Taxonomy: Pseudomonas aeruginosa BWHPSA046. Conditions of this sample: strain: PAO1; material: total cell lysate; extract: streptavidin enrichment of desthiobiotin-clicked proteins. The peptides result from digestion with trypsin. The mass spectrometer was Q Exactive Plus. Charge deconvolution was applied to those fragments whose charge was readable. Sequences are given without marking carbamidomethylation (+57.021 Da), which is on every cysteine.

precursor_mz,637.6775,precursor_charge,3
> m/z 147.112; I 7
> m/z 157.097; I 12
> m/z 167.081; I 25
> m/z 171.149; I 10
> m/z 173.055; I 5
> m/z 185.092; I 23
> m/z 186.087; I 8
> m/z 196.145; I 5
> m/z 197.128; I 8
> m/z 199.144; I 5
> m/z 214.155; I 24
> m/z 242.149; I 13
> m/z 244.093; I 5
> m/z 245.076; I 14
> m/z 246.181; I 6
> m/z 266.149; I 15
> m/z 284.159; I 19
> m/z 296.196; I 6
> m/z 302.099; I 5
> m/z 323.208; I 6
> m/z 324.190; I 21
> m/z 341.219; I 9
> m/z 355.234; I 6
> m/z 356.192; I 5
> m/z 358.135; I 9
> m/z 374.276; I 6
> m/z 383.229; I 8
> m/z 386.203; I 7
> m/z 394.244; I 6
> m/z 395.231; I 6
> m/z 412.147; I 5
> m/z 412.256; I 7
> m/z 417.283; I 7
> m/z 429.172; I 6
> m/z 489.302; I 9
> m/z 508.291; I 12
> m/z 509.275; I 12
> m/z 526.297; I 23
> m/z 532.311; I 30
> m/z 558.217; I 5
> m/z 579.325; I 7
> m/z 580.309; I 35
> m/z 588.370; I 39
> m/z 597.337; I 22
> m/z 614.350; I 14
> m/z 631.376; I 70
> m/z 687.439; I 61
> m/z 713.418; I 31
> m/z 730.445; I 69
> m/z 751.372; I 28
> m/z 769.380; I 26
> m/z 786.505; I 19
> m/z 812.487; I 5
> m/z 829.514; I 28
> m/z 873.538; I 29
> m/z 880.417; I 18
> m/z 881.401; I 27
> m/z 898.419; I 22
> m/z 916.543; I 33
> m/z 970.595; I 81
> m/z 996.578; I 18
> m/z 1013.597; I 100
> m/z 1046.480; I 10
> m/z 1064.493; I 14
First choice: QIVANAGDEPSVVVDK(carb)VK
Confidence: 0.90
Molecular formula: C82H139N23O29
Theoretical neutral mass: 1910.0109 Da
Backbone bonds with an ion: 15 of 17
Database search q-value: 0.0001
From protein: Chaperonin GroEL (groEL, P30718)
Position in protein: 453-470
Organism: Pseudomonas aeruginosa
Neutral mass: 1910.011 Da
Peak annotations: y1 147.112, y2 246.181, y3 417.283, y4 532.311, y5 631.376, y6 730.445, y7 829.514, y8 916.543, y9 1013.597, b2 242.149, b3 341.219, b4 412.256, b5 526.297, b6 597.337, b8 769.380, b9 898.419, y5-NH3 614.350, y6-NH3 713.418, y7-NH3 812.487, y9-NH3 996.578, b3-H2O 323.208, b3-NH3 324.190, b4-H2O 394.244, b4-NH3 395.231, b5-H2O 508.291, b5-NH3 509.275, b6-H2O 579.325, b6-NH3 580.309, b8-H2O 751.372, b9-H2O 880.417, b9-NH3 881.401, b11-H2O 1064.493, a2 214.155, internal PS-CO 157.097, internal PS-H2O 167.081, internal VV-CO 171.149, internal GD 173.055, internal PS 185.092, internal AN 186.087, internal VV 199.144, internal AGD 244.093, internal DE 245.076, internal PSV-H2O 266.149, internal PSV 284.159, internal GDE 302.099, internal VANA 356.192, internal NAGD 358.135, internal PSVV 383.229, internal VDK(carb) 386.203